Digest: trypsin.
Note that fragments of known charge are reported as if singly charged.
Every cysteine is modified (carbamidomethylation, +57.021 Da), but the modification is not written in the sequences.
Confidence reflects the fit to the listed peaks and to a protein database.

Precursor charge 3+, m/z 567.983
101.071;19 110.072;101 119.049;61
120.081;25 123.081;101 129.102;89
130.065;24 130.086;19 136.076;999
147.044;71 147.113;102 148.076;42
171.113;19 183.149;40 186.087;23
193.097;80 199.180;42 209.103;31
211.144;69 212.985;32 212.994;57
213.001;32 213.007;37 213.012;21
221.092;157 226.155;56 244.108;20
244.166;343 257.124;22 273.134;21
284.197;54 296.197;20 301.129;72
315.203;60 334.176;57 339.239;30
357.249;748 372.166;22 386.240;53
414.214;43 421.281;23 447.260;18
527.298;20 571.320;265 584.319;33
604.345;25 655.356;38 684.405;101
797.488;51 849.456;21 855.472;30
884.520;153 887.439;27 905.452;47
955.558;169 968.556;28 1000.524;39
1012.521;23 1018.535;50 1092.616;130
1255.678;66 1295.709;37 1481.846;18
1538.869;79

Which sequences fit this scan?
YGLIYHASLIGQAAPK - near certain

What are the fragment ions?
Q immonium 101.071, H immonium 110.072, y(1)-H2O 129.102, y(1)-NH3 130.086, Y immonium 136.076, y(1) 147.113, internal GL 171.113, internal GQ 186.087, a(2) 193.097, internal HA 209.103, b(2) 221.092, y(2)-H2O 226.155, y(2) 244.166, internal GQA 257.124, internal YH-CO 273.134, internal GLI 284.197, internal YH 301.129, y(3) 315.203, b(3) 334.176, internal YHA 372.166, y(4) 386.240, internal IYH 414.214, b(4) 447.260, internal LIYH 527.298, y(6) 571.320, y(7) 684.405, y(8) 797.488, y(9) 884.520, b(8)-H2O 887.439, b(8) 905.452, y(10) 955.558, b(9)-H2O 1000.524, b(9) 1018.535, y(11) 1092.616, y(12) 1255.678, y(14) 1481.846, y(15) 1538.869